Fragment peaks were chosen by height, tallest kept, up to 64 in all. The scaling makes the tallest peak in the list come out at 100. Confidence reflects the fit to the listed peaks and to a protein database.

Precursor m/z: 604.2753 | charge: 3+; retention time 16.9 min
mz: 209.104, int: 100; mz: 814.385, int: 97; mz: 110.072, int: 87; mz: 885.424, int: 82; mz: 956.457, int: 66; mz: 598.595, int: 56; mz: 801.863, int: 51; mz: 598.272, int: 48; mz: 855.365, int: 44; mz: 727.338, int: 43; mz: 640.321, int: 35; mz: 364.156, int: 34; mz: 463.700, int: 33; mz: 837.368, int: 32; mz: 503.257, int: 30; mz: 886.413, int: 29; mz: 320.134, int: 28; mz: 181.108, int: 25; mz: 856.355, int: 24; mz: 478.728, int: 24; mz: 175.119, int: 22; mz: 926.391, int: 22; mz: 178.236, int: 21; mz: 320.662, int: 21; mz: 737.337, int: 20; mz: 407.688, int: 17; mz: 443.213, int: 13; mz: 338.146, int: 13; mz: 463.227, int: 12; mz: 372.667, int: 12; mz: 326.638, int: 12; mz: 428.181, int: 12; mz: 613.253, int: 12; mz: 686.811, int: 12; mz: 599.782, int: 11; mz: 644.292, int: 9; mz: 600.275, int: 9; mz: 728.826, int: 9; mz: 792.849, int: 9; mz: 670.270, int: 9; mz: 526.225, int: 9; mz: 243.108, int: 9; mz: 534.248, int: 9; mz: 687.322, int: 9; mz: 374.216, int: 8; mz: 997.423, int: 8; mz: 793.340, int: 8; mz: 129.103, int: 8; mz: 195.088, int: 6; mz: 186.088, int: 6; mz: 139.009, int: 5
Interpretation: EEPGDAQQAPPNTDWR
Conf.: toss-up
Assigned peaks: y1 175.119, y7(2+) 443.213, y8(2+) 478.728, y9-NH3(2+) 534.248, p-H2O(3+) 598.272, p-NH3(3+) 598.595, b8 855.365, y7 885.424, b9 926.391, y8 956.457

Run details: The sample material stems from Mus musculus. The sample: material: hematopoietic stem cells. The protein sample was treated with trypsin for digestion. Acquired on Orbitrap Fusion Lumos.